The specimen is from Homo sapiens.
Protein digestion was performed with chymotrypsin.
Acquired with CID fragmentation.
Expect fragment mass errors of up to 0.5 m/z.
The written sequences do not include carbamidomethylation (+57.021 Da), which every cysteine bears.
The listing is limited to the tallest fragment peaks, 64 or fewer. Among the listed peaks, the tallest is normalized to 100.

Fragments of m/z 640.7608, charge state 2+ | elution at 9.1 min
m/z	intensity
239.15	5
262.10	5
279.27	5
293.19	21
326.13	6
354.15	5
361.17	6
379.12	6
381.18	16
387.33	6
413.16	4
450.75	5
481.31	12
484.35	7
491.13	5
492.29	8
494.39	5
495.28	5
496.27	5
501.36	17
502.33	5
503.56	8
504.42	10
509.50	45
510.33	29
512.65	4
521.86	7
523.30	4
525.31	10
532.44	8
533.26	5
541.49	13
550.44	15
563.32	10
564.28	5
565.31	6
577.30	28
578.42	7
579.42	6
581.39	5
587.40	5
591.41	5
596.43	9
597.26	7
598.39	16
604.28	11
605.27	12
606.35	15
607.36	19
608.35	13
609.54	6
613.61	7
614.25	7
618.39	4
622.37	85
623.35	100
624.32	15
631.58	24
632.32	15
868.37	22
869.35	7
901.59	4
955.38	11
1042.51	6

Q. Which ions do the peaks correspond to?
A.
- y2, 239.15
- y3, 326.13
- y4, 413.16
- y6, 598.39
- b6, 596.43
- b9, 868.37
- b10, 955.38
- b11, 1042.51
- b12++, 550.44
- y5-H2O, 523.30
- y5 or b12-H2O++, 541.49
- b9 isotope, 869.35

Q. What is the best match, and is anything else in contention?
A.
1) GQHESGSGQSSGY - 0.99